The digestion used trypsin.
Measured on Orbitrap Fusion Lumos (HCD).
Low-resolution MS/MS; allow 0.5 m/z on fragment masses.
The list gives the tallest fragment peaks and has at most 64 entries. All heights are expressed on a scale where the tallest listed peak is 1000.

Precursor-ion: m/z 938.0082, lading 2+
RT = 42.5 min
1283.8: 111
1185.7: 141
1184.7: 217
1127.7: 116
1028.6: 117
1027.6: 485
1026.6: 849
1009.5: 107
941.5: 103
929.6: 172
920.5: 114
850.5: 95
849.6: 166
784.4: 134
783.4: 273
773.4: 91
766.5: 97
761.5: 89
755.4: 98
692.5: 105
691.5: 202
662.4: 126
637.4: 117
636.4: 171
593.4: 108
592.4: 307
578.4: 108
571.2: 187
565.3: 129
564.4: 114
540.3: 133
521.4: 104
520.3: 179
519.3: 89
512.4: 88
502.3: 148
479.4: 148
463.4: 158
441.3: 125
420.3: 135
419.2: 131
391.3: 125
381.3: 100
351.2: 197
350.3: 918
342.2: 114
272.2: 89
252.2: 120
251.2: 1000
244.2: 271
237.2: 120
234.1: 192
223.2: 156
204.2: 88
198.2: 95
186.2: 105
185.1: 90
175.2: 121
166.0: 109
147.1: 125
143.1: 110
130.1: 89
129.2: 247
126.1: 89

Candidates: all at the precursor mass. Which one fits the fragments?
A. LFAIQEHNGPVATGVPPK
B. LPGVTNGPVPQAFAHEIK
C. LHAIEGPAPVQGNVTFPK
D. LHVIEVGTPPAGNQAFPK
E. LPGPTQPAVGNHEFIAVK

Candidate D: LHVIEVGTPPAGNQAFPK.

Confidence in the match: 0.98
Peak identities:
y1-H2O: 129.2
y1: 147.1
a2: 223.2
y2: 244.2
b2: 251.2
b3: 350.3
b3 iso1: 351.2
y3: 391.3
b4: 463.4
a5 or y11++: 564.4
b5: 592.4
b5 iso1: 593.4
b6: 691.5
b6 iso1: 692.5
y7: 761.5
b8: 849.6
b8 iso1: 850.5
y10-NH3: 1009.5
y10: 1026.6
y10 iso1: 1027.6
y11: 1127.7
y12: 1184.7
y12 iso1: 1185.7
y13: 1283.8